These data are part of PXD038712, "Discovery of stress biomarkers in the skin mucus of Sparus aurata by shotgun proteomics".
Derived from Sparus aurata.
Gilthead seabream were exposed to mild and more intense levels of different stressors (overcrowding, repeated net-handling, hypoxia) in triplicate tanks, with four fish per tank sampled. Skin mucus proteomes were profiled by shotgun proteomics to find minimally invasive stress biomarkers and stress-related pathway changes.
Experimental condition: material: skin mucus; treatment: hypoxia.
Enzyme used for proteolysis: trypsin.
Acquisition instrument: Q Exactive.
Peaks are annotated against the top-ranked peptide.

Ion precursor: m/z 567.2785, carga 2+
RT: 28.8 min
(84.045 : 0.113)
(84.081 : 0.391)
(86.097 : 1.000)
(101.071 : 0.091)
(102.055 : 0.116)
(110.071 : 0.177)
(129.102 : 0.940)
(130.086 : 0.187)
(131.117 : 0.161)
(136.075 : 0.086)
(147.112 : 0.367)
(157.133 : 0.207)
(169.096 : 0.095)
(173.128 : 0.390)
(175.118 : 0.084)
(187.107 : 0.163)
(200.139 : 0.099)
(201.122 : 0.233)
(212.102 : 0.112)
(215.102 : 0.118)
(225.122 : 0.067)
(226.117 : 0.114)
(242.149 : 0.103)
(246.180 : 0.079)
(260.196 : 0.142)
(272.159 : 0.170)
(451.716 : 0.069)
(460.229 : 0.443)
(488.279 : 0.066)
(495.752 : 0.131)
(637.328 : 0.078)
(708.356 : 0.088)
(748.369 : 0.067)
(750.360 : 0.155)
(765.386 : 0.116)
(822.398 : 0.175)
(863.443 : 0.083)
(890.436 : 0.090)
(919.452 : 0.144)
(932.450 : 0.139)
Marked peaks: 147.112 is y_1 +K, 246.180 is y_2 +V, 708.356 is y_6, 822.398 is y_7 +N, 919.452 is y_8 +P, 460.229 is y_8^2, 215.102 is b_2 +VD, 129.102 is y_1-H2O, 130.086 is y_1-NH3, 451.716 is y_8-NH3^2, 187.107 is a_2, 84.045 is Imm-E-H2O, 84.081 is Imm-K-NH3, 102.055 is Imm-E
Candidates:
1. VDPNETTMVK, high, 99%
Modifications: none
Precursor error: -0.9 ppm
Backbone bonds with an ion: 5 of 9
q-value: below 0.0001
Source protein: SUMO-activating enzyme subunit 1 (SAE1, A0A671WGM5)
Location: 201-210
Species: Sparus aurata
Observed mass: 1132.542 Da